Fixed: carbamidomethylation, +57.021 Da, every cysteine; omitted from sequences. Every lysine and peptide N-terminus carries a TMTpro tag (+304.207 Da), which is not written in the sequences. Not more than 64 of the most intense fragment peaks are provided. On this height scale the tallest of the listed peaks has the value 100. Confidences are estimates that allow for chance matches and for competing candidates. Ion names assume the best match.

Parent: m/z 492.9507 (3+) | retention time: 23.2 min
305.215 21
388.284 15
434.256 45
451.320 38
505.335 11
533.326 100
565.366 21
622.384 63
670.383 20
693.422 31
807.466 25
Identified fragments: y1 at 451.32; y2 at 565.37; y3 at 622.38; y4 at 693.42; y5 at 807.47; b1 at 434.26; b2 at 533.33; b3 at 670.38; a2 at 505.34; whole tag at 305.22
Top hit: EVHNAGNK
Confidence in the match: confident, 99%
Molecular formula: C51[13C]14H107N15[15N]4O19
Theoretical neutral mass: 1475.8342 Da
Intensity explained: 96%
Cleavages seen: 7 of 7
Protein's organism: Homo sapiens
Observed mass: 1475.830 Da

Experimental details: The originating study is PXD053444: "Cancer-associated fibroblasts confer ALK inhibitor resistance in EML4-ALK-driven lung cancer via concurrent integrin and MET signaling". The sample under study is from Homo sapiens. The study asks how cancer-associated fibroblasts make EML4-ALK-driven non-small cell lung cancer cells resistant to ALK kinase inhibitors. Cell-type-specific labelling with amino acid precursors (CTAP) was combined with TMTpro 16-plex expression proteomics to compare cancer cells in monoculture and in coculture with fibroblasts, treated with vehicle (DMSO) or an ALK inhibitor, with 4 replicates each. All runs here are high-pH fractions of one multiplexed pool. Sample conditions: run type: fraction series; extract: whole proteome (no phospho-enrichment); tmt channels: vehicle (DMSO) or ALK inhibitor (AL1), monoculture or coculture with fibroblasts, 4 replicates each; fraction: 12. Peptides were produced with trypsin as the protease. The experiment used Q Exactive as its mass spectrometer.